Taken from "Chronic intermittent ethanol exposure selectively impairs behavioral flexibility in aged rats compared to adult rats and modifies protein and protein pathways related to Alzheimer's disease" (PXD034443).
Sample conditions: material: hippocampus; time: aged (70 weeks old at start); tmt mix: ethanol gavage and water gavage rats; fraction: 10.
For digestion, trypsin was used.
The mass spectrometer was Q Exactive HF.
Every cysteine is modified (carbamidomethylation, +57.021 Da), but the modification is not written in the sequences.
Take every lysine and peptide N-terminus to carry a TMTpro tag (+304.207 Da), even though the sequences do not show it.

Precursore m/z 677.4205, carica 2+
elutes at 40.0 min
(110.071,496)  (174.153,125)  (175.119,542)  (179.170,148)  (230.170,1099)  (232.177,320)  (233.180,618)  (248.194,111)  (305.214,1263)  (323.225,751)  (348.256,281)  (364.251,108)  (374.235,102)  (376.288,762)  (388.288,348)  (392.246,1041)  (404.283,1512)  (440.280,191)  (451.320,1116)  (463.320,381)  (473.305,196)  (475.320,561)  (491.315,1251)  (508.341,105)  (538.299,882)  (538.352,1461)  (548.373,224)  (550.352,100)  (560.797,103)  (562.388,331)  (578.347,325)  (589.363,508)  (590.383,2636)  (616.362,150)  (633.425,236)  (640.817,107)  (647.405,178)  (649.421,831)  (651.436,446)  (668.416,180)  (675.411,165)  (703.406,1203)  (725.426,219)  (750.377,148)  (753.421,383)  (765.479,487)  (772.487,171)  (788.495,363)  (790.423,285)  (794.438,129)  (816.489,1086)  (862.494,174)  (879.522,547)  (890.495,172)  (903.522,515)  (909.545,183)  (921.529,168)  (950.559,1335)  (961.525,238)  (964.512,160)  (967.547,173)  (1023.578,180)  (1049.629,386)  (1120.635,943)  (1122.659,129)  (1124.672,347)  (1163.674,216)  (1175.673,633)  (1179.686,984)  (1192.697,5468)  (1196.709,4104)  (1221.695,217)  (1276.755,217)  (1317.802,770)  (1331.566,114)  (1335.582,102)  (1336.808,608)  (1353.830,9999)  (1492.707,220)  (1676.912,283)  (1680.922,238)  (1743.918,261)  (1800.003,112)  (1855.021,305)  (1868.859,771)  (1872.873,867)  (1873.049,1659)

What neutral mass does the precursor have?
1352.826 Da, where the mass equals 2 times (m/z − 1.00728).

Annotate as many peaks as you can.
- 451.320: y1 +K
- 538.352: y2 +S
- 651.436: y3 +I
- 765.479: y4 +N
- 879.522: y5 +N
- 950.559: y6 +A
- 404.283: b1 +V
- 475.320: b2 +A
- 589.363: b3 +N
- 703.406: b4 +N
- 816.489: b5 +I
- 903.522: b6 +S
- 633.425: y3-H2O
- 374.235: y4-H2O 2+
- 862.494: y5-NH3
- 376.288: a1
- 675.411: a4
- 788.495: a5
- 668.416: precursor-H2O 2+
- 1353.830: precursor
- 305.214: intact tag

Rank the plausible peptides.
VANNISK - firm, 99%